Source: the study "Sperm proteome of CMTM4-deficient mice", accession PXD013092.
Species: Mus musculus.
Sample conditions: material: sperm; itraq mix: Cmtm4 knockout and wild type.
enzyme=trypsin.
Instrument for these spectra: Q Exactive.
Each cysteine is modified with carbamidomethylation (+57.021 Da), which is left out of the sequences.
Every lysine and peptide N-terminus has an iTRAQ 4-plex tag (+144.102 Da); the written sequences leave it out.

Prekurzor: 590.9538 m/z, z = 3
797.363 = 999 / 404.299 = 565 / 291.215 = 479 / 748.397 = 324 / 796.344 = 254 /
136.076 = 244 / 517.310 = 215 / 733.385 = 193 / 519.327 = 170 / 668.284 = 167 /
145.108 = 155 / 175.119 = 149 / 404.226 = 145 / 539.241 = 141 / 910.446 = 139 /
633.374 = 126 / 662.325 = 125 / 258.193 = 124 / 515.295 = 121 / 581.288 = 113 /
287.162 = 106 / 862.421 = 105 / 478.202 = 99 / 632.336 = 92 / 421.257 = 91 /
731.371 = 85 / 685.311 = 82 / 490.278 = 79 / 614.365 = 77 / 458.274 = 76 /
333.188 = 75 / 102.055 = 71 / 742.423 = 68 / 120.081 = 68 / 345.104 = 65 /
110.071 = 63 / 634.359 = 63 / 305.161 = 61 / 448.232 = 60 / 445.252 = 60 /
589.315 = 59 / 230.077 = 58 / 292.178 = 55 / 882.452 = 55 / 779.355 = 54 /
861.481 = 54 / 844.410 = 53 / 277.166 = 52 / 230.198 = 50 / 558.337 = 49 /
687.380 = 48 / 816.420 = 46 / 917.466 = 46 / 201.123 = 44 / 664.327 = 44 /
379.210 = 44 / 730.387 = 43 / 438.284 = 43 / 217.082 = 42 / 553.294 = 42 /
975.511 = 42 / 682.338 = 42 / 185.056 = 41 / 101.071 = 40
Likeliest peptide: FSCEQLETDLAASR [very high]
Formula: C71[13C]3H119N20[15N]O27S; Monoisotopic mass: 1769.8376 Da; Explained intensity: 27%; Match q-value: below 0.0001; Organism: Mus musculus; Precursor neutral mass: 1769.840 Da; Order not fixed by the main ion series: A12-S13
Fragment assignments:
797.363 = 999 "?" / 404.299 = 565 "?" / 291.215 = 479 "?" / 748.397 = 324 "?" / 796.344 = 254 "b_5" /
136.076 = 244 "?" / 517.310 = 215 "y_5" / 733.385 = 193 "y_7" / 519.327 = 170 "?" / 668.284 = 167 "b_4" /
145.108 = 155 "tag ion" / 175.119 = 149 "y_1" / 404.226 = 145 "y_4" / 539.241 = 141 "b_3" / 910.446 = 139 "?" /
633.374 = 126 "?" / 662.325 = 125 "?" / 258.193 = 124 "?" / 515.295 = 121 "?" / 581.288 = 113 "?" /
287.162 = 106 "?" / 862.421 = 105 "y_8" / 478.202 = 99 "?" / 632.336 = 92 "y_6" / 421.257 = 91 "?" /
731.371 = 85 "?" / 685.311 = 82 "?" / 490.278 = 79 "?" / 614.365 = 77 "?" / 458.274 = 76 "?" /
333.188 = 75 "y_3" / 102.055 = 71 "imm. E" / 742.423 = 68 "?" / 120.081 = 68 "imm. F" / 345.104 = 65 "?" /
110.071 = 63 "?" / 634.359 = 63 "?" / 305.161 = 61 "?" / 448.232 = 60 "?" / 445.252 = 60 "?" /
589.315 = 59 "?" / 230.077 = 58 "?" / 292.178 = 55 "b_1" / 882.452 = 55 "?" / 779.355 = 54 "?" /
861.481 = 54 "?" / 844.410 = 53 "y_8-H2O" / 277.166 = 52 "?" / 230.198 = 50 "?" / 558.337 = 49 "?" /
687.380 = 48 "?" / 816.420 = 46 "?" / 917.466 = 46 "?" / 201.123 = 44 "?" / 664.327 = 44 "?" /
379.210 = 44 "b_2" / 730.387 = 43 "?" / 438.284 = 43 "?" / 217.082 = 42 "?" / 553.294 = 42 "?" /
975.511 = 42 "y_9" / 682.338 = 42 "?" / 185.056 = 41 "?" / 101.071 = 40 "imm. Q"